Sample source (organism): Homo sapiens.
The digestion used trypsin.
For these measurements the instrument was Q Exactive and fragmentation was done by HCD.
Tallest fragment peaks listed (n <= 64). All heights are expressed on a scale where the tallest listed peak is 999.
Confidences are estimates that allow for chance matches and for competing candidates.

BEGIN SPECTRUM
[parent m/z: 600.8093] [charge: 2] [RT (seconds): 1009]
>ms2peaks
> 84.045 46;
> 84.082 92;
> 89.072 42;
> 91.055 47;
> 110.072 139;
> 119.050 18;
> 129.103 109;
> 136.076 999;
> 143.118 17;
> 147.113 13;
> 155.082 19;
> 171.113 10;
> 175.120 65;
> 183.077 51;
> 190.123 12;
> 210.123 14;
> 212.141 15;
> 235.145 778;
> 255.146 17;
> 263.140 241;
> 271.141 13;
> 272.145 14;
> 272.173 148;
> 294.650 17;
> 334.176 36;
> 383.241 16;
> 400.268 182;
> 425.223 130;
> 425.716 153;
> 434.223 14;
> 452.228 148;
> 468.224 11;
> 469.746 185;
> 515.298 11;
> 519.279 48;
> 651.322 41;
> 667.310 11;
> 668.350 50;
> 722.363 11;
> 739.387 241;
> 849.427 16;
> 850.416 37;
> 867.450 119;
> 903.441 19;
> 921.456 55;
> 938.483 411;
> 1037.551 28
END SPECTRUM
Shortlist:
* YVAQAH[+15.9949]DKPR | 0.90
Calculated mass: 1199.6047 Da
Precursor error: -0.6 ppm
Share of listed intensity explained: 88%
Cleavages seen: 9 of 9
Protein match: Heat shock protein 75 kDa, mitochondrial (TRAP1, Q12931)
Location: 317-326
Species: Homo sapiens
Order not fixed by the main ion series: none
Fragment ions: 175.120: y1+; 272.173: y2+; 400.268: y3+; 515.298: y4+; 668.350: y5+; 739.387: y6+; 867.450: y7+; 434.223: y7++; 938.483: y8+; 469.746: y8++; 1037.551: y9+; 519.279: y9++; 263.140: b2+; 334.176: b3+; 255.146: y2-NH3+; 383.241: y3-NH3+; 651.322: y5-NH3+; 722.363: y6-NH3+; 850.416: y7-NH3+; 425.223: y7-H2O++; 425.716: y7-NH3++; 921.456: y8-NH3+; 235.145: a2+; 143.118: int(VA-CO); 171.113: int(VA); 271.141: int(AQA); 468.224: int(AH[+15.9949]DK); 84.045: Imm-Q-NH3; 84.082: Imm-K-NH3; 110.072: Imm-H; 136.076: Imm-Y